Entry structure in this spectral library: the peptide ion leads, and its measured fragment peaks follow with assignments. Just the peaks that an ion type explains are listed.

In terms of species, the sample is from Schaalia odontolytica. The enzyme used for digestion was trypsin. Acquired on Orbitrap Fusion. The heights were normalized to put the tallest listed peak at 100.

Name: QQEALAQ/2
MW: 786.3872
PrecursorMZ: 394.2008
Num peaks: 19
129.065 8 y1-H2O
130.050 81 y1-NH3
147.076 100 y1
200.104 2 y2-H2O
201.086 27 y2-NH3
218.113 25 y2
239.113 21 b2-H2O
240.097 56 b2-NH3
257.124 15 b2
311.133 3 internal QEA-H2O
329.145 3 internal QEA
368.156 12 b3-H2O
369.139 74 b3-NH3
386.167 18 b3
439.192 60 b4-H2O
440.177 50 b4-NH3
457.203 28 b4
552.278 35 b5-H2O
570.292 4 b5
Confidence: 95%

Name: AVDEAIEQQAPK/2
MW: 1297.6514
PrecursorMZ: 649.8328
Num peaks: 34
143.118 34 a2
147.112 4 y1
157.133 6 internal AI-CO
169.097 4 internal AP
171.112 15 b2
185.128 6 internal AI
201.086 6 internal EA
215.138 4 internal IE-CO
217.081 6 internal DE-CO
243.133 32 internal IE
244.165 18 y2
245.076 15 internal DE
258.108 6 internal EQ
286.140 14 b3
315.203 13 y3
316.113 28 internal DEA
368.156 7 internal EQQ-H2O
371.192 5 internal IEQ
386.166 11 internal EQQ
429.196 5 internal DEAI
442.230 8 internal AIEQ
443.262 6 y4
457.201 9 internal EQQA
458.222 5 a5
486.215 11 b5
554.288 7 y5-NH3
571.321 17 y5
683.339 7 y6-NH3
700.362 69 y6
813.447 56 y7
884.478 45 y8
1013.527 18 y9
1111.527 8 y10-NH3
1128.552 100 y10
Confidence: 99%

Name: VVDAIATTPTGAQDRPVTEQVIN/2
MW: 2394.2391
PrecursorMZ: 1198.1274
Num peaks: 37
171.148 2 a2
185.128 2 internal AI
199.142 4 b2
246.144 4 y2
286.139 7 internal VDA
300.155 9 internal DAI
314.170 14 b3
357.174 4 internal EQV
359.156 2 internal TEQ
385.207 35 b4
399.223 18 internal VDAI
456.244 8 y4-NH3
458.223 4 internal VTEQ
498.294 16 b5
555.276 5 internal PVTEQ
569.327 14 b6
652.368 9 b7-H2O
654.344 7 internal PVTEQV
670.374 4 b7
753.412 25 b8-H2O
771.423 4 b8
1017.029 3 b20-H2O(2+)
1055.588 6 y9
1066.544 7 b21-H2O(2+)
1170.612 4 y10
1281.633 5 y11-NH3
1298.664 4 y11
1426.730 4 y13
1496.767 2 b15
1606.819 3 y15-H2O
1607.809 8 y15-NH3
1624.827 100 y15
1692.891 3 b17
1708.859 3 y16-NH3
1725.884 10 y16
1826.922 9 y17
1897.952 6 y18
Confidence: 99%

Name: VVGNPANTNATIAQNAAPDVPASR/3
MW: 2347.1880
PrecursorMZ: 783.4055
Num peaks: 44
171.149 4 a2
175.118 1 y1
199.144 5 b2
200.103 2 internal AQ
213.087 2 internal PD
243.109 1 internal QN
256.165 1 b3
312.155 2 internal PDV
314.146 2 internal AQN
340.160 1 internal GNPA
342.213 1 a4
370.208 6 b4
385.182 1 internal AQNA
413.214 1 y4-NH3
430.240 17 y4
529.309 31 y5
538.299 2 b6
644.336 5 y6
724.360 2 y7-NH3
741.389 100 y7
753.390 1 b8
812.426 42 y8
867.427 1 b9
883.463 20 y9
921.445 1 b10-NH3
938.470 7 b10
980.482 1 y10-NH3
981.490 3 y20-NH3(2+)
997.505 20 y10
1021.506 19 b11-H2O
1039.515 10 b11
1107.546 2 y11-H2O
1108.539 4 y11-NH3
1125.563 6 y11
1134.586 12 b12-H2O
1152.597 5 b12
1179.567 1 y12-NH3
1196.598 4 y12
1206.608 2 b13-NH3
1223.641 3 b13
1448.721 1 b15-NH3
1465.733 3 b15
1519.755 2 b16-NH3
1536.774 11 b16
Confidence: 99%

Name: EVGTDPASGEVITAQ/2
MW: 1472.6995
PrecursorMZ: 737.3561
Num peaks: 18
130.049 31 y1-NH3
147.076 100 y1
201.086 4 y2-NH3
201.123 15 a2
218.113 36 y2
229.119 13 b2
256.093 2 internal GTD-H2O
274.103 2 internal GTD
284.124 8 internal DPA
286.140 3 b3
302.132 6 y3-NH3
319.159 19 y3
442.191 14 internal PASGE
502.212 4 b5
670.308 8 b7
814.352 5 b9
943.407 34 b10
1042.469 46 b11
Confidence: 98%

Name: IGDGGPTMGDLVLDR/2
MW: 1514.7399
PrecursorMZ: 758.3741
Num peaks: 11
129.112 4 imm. R
171.112 5 b2
175.118 11 y1
290.145 5 y2
615.378 13 y5
787.434 64 y7
918.472 28 y8
1019.518 17 y9
1116.569 100 y10
1173.584 19 y11
1230.604 14 y12
Confidence: 99%